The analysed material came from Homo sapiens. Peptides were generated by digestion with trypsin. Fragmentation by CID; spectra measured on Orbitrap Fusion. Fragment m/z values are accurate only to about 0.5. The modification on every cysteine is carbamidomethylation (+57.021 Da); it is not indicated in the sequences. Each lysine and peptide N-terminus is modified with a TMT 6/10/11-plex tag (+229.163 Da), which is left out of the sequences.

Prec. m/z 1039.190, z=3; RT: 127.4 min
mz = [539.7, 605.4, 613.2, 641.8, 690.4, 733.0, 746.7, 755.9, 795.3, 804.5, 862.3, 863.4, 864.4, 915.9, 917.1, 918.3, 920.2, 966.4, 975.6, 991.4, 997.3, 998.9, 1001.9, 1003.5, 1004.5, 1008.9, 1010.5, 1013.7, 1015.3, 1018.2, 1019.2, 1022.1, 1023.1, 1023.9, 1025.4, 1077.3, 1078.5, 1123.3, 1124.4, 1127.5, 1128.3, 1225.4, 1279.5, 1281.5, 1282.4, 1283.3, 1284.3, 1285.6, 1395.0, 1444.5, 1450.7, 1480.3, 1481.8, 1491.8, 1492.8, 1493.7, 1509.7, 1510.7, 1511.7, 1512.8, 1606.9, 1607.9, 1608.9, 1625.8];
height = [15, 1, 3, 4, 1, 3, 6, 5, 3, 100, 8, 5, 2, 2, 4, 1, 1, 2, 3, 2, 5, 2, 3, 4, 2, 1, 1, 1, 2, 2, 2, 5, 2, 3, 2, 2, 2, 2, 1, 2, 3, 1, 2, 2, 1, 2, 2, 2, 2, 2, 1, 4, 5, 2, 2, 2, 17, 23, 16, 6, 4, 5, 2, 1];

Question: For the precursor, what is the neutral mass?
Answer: Neutral mass = 3 × (m/z − 1.00728) = 3114.548 Da.

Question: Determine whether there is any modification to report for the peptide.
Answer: Negative.

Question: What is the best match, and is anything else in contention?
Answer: VFEKDFGPIDPECTCPTCQK
Chance of being right: 0.99

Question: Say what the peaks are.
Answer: 862.3 (y5+), 1509.7 (y10+), 539.7 (b5++), 1606.9 (b10+), 917.1 (b12++), 997.3 (b13++), 863.4 (y5+ iso1)

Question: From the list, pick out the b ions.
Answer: b5, b10, b12 and b13.

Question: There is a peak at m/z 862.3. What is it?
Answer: The ion y5+ gives the peak at m/z 862.3; it corresponds to the last 5 residues (PTCQK), charge 1+.